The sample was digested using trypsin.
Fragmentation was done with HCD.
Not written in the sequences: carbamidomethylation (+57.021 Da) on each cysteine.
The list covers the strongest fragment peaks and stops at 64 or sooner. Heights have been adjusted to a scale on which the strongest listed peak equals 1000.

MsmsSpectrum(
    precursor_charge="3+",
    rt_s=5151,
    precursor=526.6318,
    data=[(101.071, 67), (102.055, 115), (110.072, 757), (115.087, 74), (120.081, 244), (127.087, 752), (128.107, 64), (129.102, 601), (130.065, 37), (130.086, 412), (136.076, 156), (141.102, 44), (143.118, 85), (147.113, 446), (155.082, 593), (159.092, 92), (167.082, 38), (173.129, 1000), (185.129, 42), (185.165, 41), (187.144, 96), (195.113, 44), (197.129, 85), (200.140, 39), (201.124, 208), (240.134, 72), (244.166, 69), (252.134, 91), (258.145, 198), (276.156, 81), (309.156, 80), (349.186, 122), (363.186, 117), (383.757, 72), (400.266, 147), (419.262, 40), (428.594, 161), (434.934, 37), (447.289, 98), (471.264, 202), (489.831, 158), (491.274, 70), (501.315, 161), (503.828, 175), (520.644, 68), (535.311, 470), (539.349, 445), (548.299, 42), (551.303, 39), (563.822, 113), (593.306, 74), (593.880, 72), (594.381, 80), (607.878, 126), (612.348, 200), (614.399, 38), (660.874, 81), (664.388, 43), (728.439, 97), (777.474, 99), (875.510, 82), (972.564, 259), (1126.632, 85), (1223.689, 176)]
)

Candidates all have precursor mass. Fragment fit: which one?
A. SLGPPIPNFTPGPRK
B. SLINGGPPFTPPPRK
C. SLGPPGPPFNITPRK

SLGPPGPPFNITPRK, candidate C. Number of matched b and y ions: 9 for A, 4 for B and 15 for C.

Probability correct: 0.99
Marked peaks: 120.081 = imm F | 127.087 = internal GP-CO | 129.102 = y1-H2O | 130.086 = y1-NH3 | 147.113 = y1 | 155.082 = internal GP | 173.129 = a2 | 195.113 = internal PP | 201.124 = b2 | 240.134 = b3-H2O | 252.134 = internal GPP | 258.145 = b3 | 309.156 = internal GPPG | 349.186 = internal PPGP | 400.266 = y3 | 501.315 = y4 | 535.311 = y9 2+ | 563.822 = y10 2+ | 593.306 = internal PPGPPF | 612.348 = y11 2+ | 614.399 = y5 | 660.874 = y12 2+ | 728.439 = y6 | 875.510 = y7 | 972.564 = y8 | 1126.632 = y10 | 1223.689 = y11